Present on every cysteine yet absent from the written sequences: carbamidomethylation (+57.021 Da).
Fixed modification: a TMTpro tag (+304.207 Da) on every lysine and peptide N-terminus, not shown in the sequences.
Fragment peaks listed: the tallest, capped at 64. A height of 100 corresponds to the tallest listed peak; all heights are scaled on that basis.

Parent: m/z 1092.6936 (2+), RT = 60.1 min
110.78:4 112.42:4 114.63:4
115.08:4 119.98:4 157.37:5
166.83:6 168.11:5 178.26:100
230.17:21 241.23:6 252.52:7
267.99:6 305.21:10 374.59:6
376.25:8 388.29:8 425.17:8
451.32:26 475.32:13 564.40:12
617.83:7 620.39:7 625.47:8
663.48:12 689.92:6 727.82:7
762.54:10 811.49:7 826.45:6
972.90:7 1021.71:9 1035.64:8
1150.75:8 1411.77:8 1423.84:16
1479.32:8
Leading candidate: AVLKEGTDVVIK, firm
Mods: only the fixed ones; Formula: C81[13C]21H177N17[15N]6O27; Precursor mass error: +0.7 ppm; Intensity explained: 25%; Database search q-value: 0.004; Protein: Isoleucine--tRNA ligase, mitochondrial (Iars2, Q8BIJ6); Protein positions: 434-445; Species: Mus musculus; Stretches of unproven order: L3-E5, G6-D8
Ion assignments:
110.78:4[none] 112.42:4[none] 114.63:4[none]
115.08:4[none] 119.98:4[none] 157.37:5[none]
166.83:6[none] 168.11:5[none] 178.26:100[none]
230.17:21[none] 241.23:6[none] 252.52:7[none]
267.99:6[none] 305.21:10[cleaved tag] 374.59:6[none]
376.25:8[b1] 388.29:8[none] 425.17:8[none]
451.32:26[y1] 475.32:13[b2] 564.40:12[y2]
617.83:7[none] 620.39:7[none] 625.47:8[none]
663.48:12[y3] 689.92:6[none] 727.82:7[none]
762.54:10[y4] 811.49:7[none] 826.45:6[none]
972.90:7[none] 1021.71:9[none] 1035.64:8[y7]
1150.75:8[none] 1411.77:8[none] 1423.84:16[none]
1479.32:8[none]

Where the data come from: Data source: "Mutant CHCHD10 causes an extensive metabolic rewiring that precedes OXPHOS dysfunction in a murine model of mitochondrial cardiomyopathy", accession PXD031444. Biological source: Mus musculus. The sample: material: heart. Protease: trypsin. Instrument = Orbitrap Fusion Lumos; fragmentation = HCD.